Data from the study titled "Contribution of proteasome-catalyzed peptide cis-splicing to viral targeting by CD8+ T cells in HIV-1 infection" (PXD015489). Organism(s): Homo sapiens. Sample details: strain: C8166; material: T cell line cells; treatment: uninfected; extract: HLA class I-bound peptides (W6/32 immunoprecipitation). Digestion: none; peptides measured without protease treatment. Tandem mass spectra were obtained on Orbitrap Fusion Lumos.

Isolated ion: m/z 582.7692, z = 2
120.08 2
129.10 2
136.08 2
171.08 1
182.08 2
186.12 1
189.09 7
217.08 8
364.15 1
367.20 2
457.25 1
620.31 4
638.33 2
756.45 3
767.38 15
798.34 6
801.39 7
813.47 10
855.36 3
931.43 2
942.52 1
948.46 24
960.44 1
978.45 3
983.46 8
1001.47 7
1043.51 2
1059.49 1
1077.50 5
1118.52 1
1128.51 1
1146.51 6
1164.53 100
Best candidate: SEFYRDGKY (confidence 0.99)
Formula: C53H73N13O17
Theoretical neutral mass: 1163.5247 Da
Matched intensity: 77%
From protein: Gamma-enolase (ENO2, P09104)
Position in protein: 249-257
Species: Homo sapiens
Ions assigned: 1164.53: parent; 948.46: y7; 983.46: b8; 217.08: b2; 801.39: y6; 189.09: a2; 798.34: b6; 1077.50: y8; 620.31: y5-H2O; 855.36: b7; 182.08: y1; 638.33: y5; 136.08: Y immonium; 120.08: F immonium; 367.20: y3; 931.43: y7-NH3; 364.15: b3; 457.25: int RDGK; 1059.49: y8-H2O